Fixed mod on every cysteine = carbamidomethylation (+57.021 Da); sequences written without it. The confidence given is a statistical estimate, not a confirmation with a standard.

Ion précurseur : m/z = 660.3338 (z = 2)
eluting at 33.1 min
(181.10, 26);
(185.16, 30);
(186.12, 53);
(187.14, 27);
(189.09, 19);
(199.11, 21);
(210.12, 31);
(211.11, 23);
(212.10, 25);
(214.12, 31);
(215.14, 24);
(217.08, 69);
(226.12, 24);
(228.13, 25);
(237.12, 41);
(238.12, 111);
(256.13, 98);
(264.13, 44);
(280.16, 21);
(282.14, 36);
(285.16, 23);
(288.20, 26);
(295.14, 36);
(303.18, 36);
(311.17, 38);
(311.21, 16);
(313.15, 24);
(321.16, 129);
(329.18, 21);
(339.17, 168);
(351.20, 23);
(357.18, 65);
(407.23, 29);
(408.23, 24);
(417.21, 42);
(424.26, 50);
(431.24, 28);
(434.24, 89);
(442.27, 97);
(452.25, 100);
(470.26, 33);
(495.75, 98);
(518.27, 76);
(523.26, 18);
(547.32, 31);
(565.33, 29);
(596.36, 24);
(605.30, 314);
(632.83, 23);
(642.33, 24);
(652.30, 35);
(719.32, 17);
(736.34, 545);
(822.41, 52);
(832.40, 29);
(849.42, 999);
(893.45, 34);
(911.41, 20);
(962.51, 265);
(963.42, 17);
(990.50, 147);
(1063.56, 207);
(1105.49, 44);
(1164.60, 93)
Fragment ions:
* 189.09 = a2
* 217.08 = b2
* 321.16 = y2-NH3
* 495.75 = y10++
* 523.26 = y5
* 652.30 = y6
* 822.41 = y8
* 893.45 = y9
* 990.50 = y10
Peptide: SEIPAGIEGGAYR, 90%
Modified residues: none | Molecular formula: C57H90N16O20 | Explained intensity: 12% | Backbone bonds with an ion: 6 of 12 | Protein's organism: Chaetomium thermophilum | Neutral mass: 1318.653 Da
Looks chimeric with: GPTTILMSSQGAR [z=2] - b3 256.13, y3 303.18, b4 357.18, y4 431.24, b5 470.26, y5 518.27, y6 605.30, y7 736.34, y8 849.42, y9 962.51, y10 1063.56, y11 1164.60

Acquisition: Sample from Thermochaetoides thermophila. Sample conditions: material: purified mitochondrial complex I. Digest: trypsin. MS instrument: Orbitrap Fusion Lumos | fragmentation: HCD.